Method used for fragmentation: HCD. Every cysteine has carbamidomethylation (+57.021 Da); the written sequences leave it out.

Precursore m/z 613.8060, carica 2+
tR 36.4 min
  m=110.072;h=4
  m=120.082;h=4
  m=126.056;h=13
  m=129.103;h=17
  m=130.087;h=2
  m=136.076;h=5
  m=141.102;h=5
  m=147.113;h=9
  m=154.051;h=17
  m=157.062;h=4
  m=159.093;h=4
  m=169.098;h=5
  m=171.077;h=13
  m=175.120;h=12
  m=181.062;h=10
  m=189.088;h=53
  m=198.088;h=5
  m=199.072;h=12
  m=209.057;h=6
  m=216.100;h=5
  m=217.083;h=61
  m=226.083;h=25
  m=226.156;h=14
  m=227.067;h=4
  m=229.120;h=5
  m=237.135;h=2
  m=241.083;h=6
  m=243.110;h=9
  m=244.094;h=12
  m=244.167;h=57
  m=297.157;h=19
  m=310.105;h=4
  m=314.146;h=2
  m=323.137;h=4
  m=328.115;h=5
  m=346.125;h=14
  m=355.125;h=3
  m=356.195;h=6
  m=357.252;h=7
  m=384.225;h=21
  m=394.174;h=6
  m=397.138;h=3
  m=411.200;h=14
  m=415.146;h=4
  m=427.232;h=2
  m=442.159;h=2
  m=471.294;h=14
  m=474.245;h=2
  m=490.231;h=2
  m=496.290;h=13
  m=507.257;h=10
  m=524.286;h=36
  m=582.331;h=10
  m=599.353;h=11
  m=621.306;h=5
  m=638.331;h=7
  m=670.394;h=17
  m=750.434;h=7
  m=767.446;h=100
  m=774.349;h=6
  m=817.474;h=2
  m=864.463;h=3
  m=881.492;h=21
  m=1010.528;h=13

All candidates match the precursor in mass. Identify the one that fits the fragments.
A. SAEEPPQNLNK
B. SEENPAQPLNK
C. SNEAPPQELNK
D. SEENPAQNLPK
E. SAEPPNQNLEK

Candidate D. b and y ions that find a matching peak: 1 for A, 10 for B, 1 for C, 12 for D and 1 for E.

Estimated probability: 0.99
Fragment matches: {"y1": 147.11, "y2": 244.17, "y3": 357.25, "y4": 471.29, "y5": 599.35, "y6": 670.39, "y7": 767.45, "y7²⁺": 384.23, "y8": 881.49, "y9": 1010.53, "b2": 217.08, "b3": 346.13, "y1-H2O": 129.10, "y1-NH3": 130.09, "y2-H2O": 226.16, "y5-NH3": 582.33, "y8-NH3": 864.46, "b2-H2O": 199.07, "b3-H2O": 328.12, "b4-H2O": 442.16, "a2": 189.09, "PA-CO internal": 141.10, "PA internal": 169.10, "EN-CO internal": 216.10, "EN-H2O internal": 226.08, "QN internal": 243.11, "EN internal": 244.09, "PAQ internal": 297.16, "AQN internal": 314.15, "QNL internal": 356.20, "NPAQ internal": 411.20, "AQNL internal": 427.23, "PAQNL internal": 524.29}